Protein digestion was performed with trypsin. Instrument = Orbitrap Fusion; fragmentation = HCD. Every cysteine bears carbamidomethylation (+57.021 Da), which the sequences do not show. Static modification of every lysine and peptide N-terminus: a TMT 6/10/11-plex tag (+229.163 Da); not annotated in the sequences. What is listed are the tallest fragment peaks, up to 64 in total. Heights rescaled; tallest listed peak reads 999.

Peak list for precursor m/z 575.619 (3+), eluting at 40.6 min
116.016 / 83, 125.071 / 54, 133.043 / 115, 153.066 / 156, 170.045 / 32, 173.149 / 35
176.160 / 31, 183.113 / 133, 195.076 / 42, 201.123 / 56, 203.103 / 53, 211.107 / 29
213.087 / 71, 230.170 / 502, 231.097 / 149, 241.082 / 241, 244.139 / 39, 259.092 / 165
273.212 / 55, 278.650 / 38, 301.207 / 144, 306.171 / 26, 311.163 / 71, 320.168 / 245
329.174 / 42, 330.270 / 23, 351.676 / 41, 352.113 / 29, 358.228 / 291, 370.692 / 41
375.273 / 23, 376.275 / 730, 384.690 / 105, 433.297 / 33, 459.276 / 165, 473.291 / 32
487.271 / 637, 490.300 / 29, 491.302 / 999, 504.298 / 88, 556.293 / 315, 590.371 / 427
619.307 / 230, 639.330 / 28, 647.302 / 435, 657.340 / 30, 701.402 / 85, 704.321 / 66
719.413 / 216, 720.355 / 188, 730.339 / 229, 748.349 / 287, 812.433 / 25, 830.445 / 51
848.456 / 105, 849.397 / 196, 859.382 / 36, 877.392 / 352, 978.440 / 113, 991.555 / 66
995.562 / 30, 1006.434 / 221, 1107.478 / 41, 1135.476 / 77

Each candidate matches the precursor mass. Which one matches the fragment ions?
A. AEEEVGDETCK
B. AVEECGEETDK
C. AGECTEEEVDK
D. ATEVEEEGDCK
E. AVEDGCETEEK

C, namely AGECTEEEVDK. Matched b and y ions by option: 2 for A, 3 for B, 13 for C, 2 for D and 2 for E.

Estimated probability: 99%
Identified fragments:
ion	m/z
y1 +K	376.28
y2 +D	491.30
y3 +V	590.37
y4 +E	719.41
y5 +E	848.46
b1 +A	301.21
b2 +G	358.23
b3 +E	487.27
b4 +C	647.30
b5 +T	748.35
b6 +E	877.39
b7 +E	1006.43
b8 +E	1135.48
y2-H2O	473.29
y4-H2O	701.40
y5-H2O	830.45
b5-H2O	730.34
b6-H2O	859.38
a1	273.21
a3	459.28
a4	619.31
a5	720.36
a6	849.40
a7	978.44
a8	1107.48
internal TE-CO	203.10
internal TE-H2O	213.09
internal TE	231.10
internal EE-H2O	241.08
internal EE	259.09
imm C(cam)	133.04
intact tag	230.17